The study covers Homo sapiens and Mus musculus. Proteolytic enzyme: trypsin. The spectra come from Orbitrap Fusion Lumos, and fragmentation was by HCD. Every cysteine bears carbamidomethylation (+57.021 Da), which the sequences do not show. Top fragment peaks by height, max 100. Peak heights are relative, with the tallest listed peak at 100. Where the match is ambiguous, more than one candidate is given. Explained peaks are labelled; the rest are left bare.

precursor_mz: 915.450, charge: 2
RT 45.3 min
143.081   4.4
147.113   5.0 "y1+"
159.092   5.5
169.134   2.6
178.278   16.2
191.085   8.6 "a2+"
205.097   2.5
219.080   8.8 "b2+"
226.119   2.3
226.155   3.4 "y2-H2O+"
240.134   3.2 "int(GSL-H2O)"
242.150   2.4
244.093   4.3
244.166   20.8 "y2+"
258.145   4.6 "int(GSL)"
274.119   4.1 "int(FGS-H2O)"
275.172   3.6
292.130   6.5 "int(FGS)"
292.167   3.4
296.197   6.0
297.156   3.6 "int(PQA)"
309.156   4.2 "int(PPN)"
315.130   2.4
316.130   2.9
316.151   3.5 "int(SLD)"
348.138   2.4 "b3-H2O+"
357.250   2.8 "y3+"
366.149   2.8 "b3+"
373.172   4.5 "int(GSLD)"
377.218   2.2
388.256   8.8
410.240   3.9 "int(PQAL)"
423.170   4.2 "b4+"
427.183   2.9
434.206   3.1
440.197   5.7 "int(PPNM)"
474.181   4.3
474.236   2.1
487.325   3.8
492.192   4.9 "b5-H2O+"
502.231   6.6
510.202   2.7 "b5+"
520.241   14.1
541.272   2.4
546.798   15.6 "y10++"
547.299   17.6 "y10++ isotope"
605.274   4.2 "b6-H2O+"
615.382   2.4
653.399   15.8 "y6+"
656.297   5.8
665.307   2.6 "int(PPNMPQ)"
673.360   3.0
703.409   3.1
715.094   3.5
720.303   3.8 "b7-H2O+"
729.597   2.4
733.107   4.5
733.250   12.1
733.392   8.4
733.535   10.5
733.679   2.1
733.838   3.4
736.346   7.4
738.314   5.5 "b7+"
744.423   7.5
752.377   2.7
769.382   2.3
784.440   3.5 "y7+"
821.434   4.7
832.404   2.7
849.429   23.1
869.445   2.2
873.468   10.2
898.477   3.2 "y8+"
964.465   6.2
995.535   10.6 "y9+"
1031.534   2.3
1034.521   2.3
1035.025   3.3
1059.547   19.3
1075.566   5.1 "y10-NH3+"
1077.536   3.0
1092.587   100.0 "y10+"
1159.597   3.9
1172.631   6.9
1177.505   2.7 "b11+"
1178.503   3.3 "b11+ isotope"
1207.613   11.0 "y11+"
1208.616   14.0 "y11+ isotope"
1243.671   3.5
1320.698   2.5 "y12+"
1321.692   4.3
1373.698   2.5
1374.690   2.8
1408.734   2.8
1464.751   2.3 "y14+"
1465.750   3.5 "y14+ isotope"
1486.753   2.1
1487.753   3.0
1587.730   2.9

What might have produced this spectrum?
SMFGSLDPPNMPQALPK, 0.99

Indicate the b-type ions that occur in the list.
b2, b3, b4, b5, b7 and b11.

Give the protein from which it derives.
Phosphoinositide 3-kinase regulatory subunit 4 (PIK3R4, Q99570, Homo sapiens), residues 861 to 877.

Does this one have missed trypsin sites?
None were missed.